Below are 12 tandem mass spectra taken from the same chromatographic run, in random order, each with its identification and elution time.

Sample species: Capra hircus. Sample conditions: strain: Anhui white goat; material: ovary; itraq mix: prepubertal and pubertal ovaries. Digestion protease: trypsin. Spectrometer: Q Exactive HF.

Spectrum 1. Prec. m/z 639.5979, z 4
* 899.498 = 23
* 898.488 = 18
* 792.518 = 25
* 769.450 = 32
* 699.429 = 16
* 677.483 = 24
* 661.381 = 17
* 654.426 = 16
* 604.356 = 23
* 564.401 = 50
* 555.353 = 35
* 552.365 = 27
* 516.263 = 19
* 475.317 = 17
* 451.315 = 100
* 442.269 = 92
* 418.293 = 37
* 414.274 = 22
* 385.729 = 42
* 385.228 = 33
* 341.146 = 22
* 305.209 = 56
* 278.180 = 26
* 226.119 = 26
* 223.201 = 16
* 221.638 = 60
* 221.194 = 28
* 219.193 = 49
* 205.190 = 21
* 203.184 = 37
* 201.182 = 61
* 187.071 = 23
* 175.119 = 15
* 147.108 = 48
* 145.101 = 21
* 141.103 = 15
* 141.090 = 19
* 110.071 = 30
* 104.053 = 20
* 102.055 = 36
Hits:
1. [iTRAQ8plex]-LGEGEGSMTK[iTRAQ8plex]EEFTK[iTRAQ8plex] - 0.99
Interpreted peaks: 451.315 is y1 | 305.209 is cleaved tag | 418.293 is b1 | 102.055 is imm. E | 552.365 is y2 | 604.356 is b3 | 104.053 is imm. M | 475.317 is b2 | 661.381 is b4 | 699.429 is y3
Retention time: 35.8 min

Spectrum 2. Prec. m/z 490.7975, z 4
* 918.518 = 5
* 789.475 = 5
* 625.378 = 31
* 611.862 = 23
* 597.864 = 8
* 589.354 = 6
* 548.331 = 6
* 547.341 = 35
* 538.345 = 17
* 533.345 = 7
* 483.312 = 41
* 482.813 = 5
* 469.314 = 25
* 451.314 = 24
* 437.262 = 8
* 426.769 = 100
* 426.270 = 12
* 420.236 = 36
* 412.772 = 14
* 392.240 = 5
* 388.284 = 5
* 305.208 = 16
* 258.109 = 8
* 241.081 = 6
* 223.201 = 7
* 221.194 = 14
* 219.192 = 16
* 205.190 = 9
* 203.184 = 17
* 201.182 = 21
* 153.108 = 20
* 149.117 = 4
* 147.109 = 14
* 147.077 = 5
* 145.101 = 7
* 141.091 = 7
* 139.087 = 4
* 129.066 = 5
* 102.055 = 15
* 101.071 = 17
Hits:
1. [iTRAQ8plex]-DK[iTRAQ8plex]IQEISSK[iTRAQ8plex] - 0.99
Interpreted peaks: 426.769 is b2 2+ | 483.312 is b3 2+ | 420.236 is b1 | 547.341 is b4 2+ | 625.378 is y3 | 451.314 is y1 | 611.862 is b5 2+ | 538.345 is y2 | 101.071 is imm. Q | 305.208 is cleaved tag | 102.055 is imm. E | 258.109 is int. QE | 392.240 is a1
Retention time: 30.9 min

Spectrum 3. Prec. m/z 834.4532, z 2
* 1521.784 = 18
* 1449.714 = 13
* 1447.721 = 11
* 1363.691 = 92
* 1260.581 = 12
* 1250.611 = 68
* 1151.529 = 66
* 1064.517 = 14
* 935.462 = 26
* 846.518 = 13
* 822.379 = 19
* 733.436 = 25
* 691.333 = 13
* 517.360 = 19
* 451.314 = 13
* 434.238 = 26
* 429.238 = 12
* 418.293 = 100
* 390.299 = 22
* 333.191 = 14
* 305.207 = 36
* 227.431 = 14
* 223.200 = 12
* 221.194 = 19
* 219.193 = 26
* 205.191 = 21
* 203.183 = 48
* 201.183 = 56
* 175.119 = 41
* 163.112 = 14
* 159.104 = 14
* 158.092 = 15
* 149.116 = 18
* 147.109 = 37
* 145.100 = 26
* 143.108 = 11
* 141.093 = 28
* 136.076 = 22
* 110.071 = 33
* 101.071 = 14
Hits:
1. [iTRAQ8plex]-LVSEIMQETGTR - 0.99
Interpreted peaks: 418.293 is b1 | 1250.611 is y11 | 1151.529 is y10 | 175.119 is y1 | 935.462 is y8 | 434.238 is y4 | 733.436 is b4 | 390.299 is a1 | 517.360 is b2 | 822.379 is y7 | 158.092 is y1-NH3 | 1064.517 is y9 | 333.191 is y3 | 101.071 is imm. Q | 846.518 is b5 | 691.333 is y6
Retention time: 54.0 min

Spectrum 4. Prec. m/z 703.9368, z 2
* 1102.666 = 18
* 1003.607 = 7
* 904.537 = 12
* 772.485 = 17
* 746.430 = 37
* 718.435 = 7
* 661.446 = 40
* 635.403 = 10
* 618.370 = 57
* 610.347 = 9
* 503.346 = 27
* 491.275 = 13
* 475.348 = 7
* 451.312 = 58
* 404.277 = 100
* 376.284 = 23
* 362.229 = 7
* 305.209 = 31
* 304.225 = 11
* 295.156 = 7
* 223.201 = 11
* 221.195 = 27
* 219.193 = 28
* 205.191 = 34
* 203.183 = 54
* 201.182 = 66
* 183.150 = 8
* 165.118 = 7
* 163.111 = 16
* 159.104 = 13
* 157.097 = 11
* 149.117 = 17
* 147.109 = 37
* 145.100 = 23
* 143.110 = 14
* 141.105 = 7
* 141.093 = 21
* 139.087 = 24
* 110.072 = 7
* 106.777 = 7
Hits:
1. [iTRAQ8plex]-VVDQPLK[iTRAQ8plex] - 0.90
Interpreted peaks: 404.277 is b1 | 451.312 is y1 | 618.370 is b3 | 661.446 is y3 | 746.430 is b4 | 305.209 is cleaved tag | 503.346 is b2 | 376.284 is a1 | 772.485 is y4-NH3 | 904.537 is y5 | 475.348 is a2 | 1003.607 is y6 | 718.435 is a4
Retention time: 33.1 min

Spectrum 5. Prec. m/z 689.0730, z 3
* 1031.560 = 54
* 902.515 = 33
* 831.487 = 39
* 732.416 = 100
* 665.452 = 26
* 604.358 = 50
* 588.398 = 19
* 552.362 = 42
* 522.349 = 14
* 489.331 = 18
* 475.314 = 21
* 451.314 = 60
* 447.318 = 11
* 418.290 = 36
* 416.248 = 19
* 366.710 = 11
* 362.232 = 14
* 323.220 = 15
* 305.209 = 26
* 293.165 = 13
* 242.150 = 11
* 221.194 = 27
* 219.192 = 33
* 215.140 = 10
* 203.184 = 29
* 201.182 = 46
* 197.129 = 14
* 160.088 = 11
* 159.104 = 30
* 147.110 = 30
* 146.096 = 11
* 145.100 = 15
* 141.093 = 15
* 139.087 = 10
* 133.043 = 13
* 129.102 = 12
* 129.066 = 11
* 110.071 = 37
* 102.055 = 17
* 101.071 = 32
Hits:
1. [iTRAQ8plex]-LADQVAEIQQLTK[iTRAQ8plex] - 0.99
Interpreted peaks: 732.416 is b4 | 451.314 is y1 | 1031.560 is b7 | 604.358 is b3 | 552.362 is y2 | 831.487 is b5 | 418.290 is b1 | 902.515 is b6 | 101.071 is imm. Q | 305.209 is cleaved tag | 665.452 is y3 | 489.331 is b2 | 102.055 is imm. E | 197.129 is int. LT-H2O | 242.150 is int. IQ | 215.140 is int. LT
Retention time: 52.0 min

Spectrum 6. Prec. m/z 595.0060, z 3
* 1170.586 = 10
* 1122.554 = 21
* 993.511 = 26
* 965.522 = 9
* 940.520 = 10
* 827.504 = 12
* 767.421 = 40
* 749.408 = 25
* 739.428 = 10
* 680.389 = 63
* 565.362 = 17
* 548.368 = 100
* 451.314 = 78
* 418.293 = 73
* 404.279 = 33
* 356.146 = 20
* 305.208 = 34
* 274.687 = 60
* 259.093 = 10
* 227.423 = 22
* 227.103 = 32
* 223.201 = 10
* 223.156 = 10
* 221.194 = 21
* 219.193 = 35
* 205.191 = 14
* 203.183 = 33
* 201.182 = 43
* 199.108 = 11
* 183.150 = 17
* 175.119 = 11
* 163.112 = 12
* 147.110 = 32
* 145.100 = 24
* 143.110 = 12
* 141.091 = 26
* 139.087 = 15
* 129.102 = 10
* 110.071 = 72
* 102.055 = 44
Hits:
1. [iTRAQ8plex]-IFDSPEELPK[iTRAQ8plex] - 0.99
Interpreted peaks: 548.368 is y2 | 451.314 is y1 | 418.293 is b1 | 680.389 is b3 | 274.687 is y2 2+ | 102.055 is imm. E | 767.421 is b4 | 305.208 is cleaved tag | 227.103 is int. PE | 993.511 is b6 | 749.408 is b4-H2O | 1122.554 is b7 | 356.146 is int. PEE | 565.362 is b2 | 199.108 is int. PE-CO | 739.428 is a4 | 259.093 is int. EE | 965.522 is a6
Retention time: 45.8 min

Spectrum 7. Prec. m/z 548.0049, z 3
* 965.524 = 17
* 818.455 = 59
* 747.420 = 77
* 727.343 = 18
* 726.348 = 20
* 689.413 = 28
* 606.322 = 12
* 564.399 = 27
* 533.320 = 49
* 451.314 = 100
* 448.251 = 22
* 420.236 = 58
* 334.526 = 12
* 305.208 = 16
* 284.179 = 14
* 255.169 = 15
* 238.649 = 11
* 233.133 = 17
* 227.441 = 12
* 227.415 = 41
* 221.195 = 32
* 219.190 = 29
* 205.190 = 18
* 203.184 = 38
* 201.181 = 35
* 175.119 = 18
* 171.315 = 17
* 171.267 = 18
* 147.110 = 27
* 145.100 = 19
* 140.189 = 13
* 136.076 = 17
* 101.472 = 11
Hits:
1. [iTRAQ8plex]-DLVDAFLLK[iTRAQ8plex] - 0.99
Interpreted peaks: 451.314 is y1 | 747.420 is b4 | 818.455 is b5 | 420.236 is b1 | 533.320 is b2 | 564.399 is y2 | 965.524 is b6
Retention time: 56.0 min

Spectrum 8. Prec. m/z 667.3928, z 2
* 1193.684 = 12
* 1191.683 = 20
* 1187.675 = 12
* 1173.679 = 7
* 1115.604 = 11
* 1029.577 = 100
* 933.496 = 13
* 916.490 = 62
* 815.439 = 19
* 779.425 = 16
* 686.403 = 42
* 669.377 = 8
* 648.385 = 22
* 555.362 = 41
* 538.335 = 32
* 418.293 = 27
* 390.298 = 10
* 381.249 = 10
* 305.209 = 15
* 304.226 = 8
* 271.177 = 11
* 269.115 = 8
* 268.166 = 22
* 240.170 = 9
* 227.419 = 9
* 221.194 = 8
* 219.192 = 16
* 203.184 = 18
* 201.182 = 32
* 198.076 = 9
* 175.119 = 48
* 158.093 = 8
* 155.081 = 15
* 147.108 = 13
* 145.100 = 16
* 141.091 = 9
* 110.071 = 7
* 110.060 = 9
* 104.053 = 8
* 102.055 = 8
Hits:
1. [iTRAQ8plex]-ITEMPGIIR - 0.99
Interpreted peaks: 916.490 is y8 | 175.119 is y1 | 686.403 is y6 | 555.362 is y5 | 538.335 is y5-NH3 | 418.293 is b1 | 268.166 is int. PGI | 648.385 is b3 | 815.439 is y7 | 779.425 is b4 | 305.209 is cleaved tag | 155.081 is int. PG | 933.496 is b6 | 271.177 is y2-NH3 | 381.249 is int. PGII | 390.298 is a1 | 158.093 is y1-NH3 | 669.377 is y6-NH3 | 104.053 is imm. M | 102.055 is imm. E
Retention time: 45.7 min

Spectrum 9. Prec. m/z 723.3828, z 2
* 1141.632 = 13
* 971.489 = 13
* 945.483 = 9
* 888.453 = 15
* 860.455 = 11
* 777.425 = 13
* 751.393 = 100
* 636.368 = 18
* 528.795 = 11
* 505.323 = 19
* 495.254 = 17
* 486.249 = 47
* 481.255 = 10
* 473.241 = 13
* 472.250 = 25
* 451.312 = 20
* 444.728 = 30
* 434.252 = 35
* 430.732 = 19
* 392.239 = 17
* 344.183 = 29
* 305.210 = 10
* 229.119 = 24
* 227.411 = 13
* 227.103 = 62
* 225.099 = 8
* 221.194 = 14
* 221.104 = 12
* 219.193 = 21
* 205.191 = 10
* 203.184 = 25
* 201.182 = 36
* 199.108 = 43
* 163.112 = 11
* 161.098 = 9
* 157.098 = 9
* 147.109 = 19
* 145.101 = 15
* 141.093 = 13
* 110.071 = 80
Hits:
1. [iTRAQ8plex]-SLMDHTIPEV - 0.99
Interpreted peaks: 751.393 is b4 | 110.071 is imm. H | 227.103 is int. PE | 486.249 is b6-H2O 2+ | 199.108 is int. PE-CO | 444.728 is b5 2+ | 344.183 is y3 | 229.119 is y2-H2O | 505.323 is b2 | 636.368 is b3 | 392.239 is b1 | 495.254 is b6 2+ | 888.453 is b5 | 971.489 is b6-H2O | 860.455 is a5 | 305.210 is cleaved tag
Retention time: 44.9 min

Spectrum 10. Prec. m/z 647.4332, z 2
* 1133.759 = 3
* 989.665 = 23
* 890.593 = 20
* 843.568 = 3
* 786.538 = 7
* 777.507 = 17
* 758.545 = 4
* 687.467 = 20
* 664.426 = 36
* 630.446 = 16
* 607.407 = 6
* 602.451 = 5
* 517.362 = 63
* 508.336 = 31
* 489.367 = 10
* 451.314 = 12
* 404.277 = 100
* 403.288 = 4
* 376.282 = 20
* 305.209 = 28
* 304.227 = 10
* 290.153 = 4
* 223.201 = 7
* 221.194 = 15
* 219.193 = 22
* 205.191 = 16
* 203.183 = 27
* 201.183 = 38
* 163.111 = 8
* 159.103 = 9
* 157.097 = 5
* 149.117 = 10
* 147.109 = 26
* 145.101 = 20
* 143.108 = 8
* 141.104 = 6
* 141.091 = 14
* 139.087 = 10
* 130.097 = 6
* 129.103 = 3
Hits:
1. [iTRAQ8plex]-VLIGVGK[iTRAQ8plex] - 0.95
Interpreted peaks: 404.277 is b1 | 517.362 is b2 | 664.426 is y4 | 508.336 is y2 | 305.209 is cleaved tag | 687.467 is b4 | 890.593 is y6 | 376.282 is a1 | 777.507 is y5 | 630.446 is b3 | 451.314 is y1 | 489.367 is a2 | 786.538 is b5 | 607.407 is y3 | 602.451 is a3 | 157.097 is int. GV | 758.545 is a5 | 843.568 is b6 | 129.103 is int. GV-CO
Retention time: 39.7 min

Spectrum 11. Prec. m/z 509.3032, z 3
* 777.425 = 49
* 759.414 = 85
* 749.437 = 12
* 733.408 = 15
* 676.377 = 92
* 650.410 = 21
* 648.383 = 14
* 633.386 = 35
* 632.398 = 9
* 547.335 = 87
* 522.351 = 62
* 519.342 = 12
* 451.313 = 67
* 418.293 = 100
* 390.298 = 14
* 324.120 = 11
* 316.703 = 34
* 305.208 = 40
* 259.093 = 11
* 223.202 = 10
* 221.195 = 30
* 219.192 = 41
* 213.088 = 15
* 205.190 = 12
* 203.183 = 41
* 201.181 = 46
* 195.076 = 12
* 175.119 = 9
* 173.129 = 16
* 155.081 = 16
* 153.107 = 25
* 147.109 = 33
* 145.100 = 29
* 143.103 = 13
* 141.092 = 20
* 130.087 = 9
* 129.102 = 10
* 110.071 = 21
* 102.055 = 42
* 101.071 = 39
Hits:
1. [iTRAQ8plex]-LEETVQAK[iTRAQ8plex] - 0.99
Interpreted peaks: 418.293 is b1 | 676.377 is b3 | 547.335 is b2 | 759.414 is b4-H2O | 451.313 is y1 | 522.351 is y2 | 777.425 is b4 | 102.055 is imm. E | 305.208 is cleaved tag | 101.071 is imm. Q | 633.386 is y3-NH3 | 650.410 is y3 | 648.383 is a3 | 390.298 is a1 | 519.342 is a2 | 632.398 is y3-H2O
Retention time: 33.3 min

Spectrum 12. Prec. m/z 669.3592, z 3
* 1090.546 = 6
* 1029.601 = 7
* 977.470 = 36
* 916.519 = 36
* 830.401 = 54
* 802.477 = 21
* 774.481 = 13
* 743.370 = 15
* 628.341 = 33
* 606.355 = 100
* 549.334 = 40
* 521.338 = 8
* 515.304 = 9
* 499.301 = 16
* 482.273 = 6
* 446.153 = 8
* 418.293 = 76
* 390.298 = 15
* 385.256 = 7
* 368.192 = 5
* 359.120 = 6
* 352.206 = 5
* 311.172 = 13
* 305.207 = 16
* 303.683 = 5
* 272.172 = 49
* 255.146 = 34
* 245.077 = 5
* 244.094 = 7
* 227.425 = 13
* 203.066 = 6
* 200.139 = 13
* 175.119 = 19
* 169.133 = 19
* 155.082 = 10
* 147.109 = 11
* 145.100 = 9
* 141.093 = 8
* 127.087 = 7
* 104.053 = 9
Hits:
1. [iTRAQ8plex]-LMGPVNLFSDENIPR - 0.99
Interpreted peaks: 606.355 is b3 | 418.293 is b1 | 830.401 is y7 | 272.172 is y2 | 549.334 is b2 | 916.519 is b6 | 977.470 is y8 | 255.146 is y2-NH3 | 628.341 is y5 | 802.477 is b5 | 175.119 is y1 | 499.301 is y4 | 743.370 is y6 | 390.298 is a1 | 311.172 is int. PVN | 774.481 is a5 | 155.082 is int. GP | 104.053 is imm. M | 521.338 is a2 | 446.153 is int. SDEN | 385.256 is y3 | 127.087 is int. GP-CO | 244.094 is int. EN | 1029.601 is b7 | 1090.546 is y9 | 482.273 is y4-NH3 | 359.120 is int. DEN | 203.066 is int. SD | 245.077 is int. DE | 368.192 is int. GPVN
Retention time: 56.2 min